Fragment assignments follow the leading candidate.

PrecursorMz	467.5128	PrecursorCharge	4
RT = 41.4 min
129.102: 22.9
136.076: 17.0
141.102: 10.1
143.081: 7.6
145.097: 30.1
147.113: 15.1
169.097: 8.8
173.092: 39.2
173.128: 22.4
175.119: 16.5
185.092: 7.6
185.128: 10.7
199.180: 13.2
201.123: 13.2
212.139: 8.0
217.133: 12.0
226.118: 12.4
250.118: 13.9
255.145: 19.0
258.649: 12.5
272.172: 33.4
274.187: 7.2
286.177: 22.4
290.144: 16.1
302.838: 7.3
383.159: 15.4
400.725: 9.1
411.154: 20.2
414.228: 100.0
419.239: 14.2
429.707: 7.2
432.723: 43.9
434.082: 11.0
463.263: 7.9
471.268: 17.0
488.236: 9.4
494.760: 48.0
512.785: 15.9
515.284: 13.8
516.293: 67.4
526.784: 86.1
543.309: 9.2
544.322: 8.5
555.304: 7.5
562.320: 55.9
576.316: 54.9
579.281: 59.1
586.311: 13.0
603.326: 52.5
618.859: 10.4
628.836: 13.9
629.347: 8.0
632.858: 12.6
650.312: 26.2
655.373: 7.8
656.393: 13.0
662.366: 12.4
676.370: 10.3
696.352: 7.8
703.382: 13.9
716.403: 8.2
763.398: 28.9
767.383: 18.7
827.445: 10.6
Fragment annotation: 175.119 -> y1 +R; 272.172 -> y2 +P; 419.239 -> y3 +F; 516.293 -> y4 +P; 258.649 -> y4++; 603.326 -> y5 +S; 716.403 -> y6 +L; 173.092 -> b2 +TA; 827.445 -> b7; 414.228 -> b7++; 526.784 -> b9++ +PQ; 576.316 -> b10++ +V; 632.858 -> b11++ +L; 676.370 -> b12++ +S; 255.145 -> y2-NH3; 145.097 -> a2; 173.128 -> internal-LS-CO; 185.092 -> internal-SP; 201.123 -> internal-LS; 226.118 -> internal-PQ
Peptide call: TAVRRQDPQVLSPFPR - 0.99
PTMs: none
Chemical formula: C82H135N27O23
Precursor mass error: -0.2 ppm
Bond coverage: 9 of 15
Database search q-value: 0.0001
Source protein: Transcriptional repressor NF-X1 (Nfx1, B1AY10)
Protein positions: 309-324
Protein's organism: Mus musculus

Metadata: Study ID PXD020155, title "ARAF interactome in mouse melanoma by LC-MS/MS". Sample from Mus musculus. Conditions of this sample: strain: NRAS-mutated mouse melanoma cells; material: cultured melanoma cells; medium: HAM F-12 with 10% fetal bovine serum; extract: anti-ARAF immunoprecipitation, on-bead tryptic digest. Proteolytic enzyme: trypsin. Measured on Q Exactive HF-X (HCD).